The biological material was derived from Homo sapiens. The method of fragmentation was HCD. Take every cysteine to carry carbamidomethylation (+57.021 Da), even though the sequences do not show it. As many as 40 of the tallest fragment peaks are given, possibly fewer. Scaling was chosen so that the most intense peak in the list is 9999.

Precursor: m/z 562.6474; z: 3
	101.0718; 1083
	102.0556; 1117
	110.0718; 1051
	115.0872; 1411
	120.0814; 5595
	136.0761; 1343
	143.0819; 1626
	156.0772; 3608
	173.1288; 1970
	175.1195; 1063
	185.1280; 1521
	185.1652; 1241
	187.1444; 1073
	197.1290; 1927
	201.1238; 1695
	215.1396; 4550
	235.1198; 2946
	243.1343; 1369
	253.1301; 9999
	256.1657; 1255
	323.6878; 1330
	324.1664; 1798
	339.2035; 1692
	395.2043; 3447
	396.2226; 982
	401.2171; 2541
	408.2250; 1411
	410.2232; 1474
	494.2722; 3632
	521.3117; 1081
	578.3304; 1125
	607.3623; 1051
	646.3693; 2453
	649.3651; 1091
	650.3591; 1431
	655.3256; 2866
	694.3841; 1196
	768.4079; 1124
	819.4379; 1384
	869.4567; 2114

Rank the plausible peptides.
ELPPAAAIGATSLVAAPH (confidence 0.99)

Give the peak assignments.
156.0772 y1 | 253.1301 y2 | 324.1664 y3 | 395.2043 y4 | 494.2722 y5 | 607.3623 y6 | 694.3841 y7 | 243.1343 b2 | 650.3591 b7 | 235.1198 y2-18 | 102.0556 a1 | 215.1396 a2 | 115.0872 int. AA-28 | 143.0819 int. AA | 173.1288 int. SL-28 | 185.1280 int. AI | 201.1238 int. SL | 256.1657 int. AAI | 339.2035 int. VAAP | 408.2250 int. PPAAA | 521.3117 int. PPAAAI | 110.0718 immonium H

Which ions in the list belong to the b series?
b2 and b7.

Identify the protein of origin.
GTPase-activating protein and VPS9 domain-containing protein 1 (GAPVD1, Q14C86), residues 928 to 945.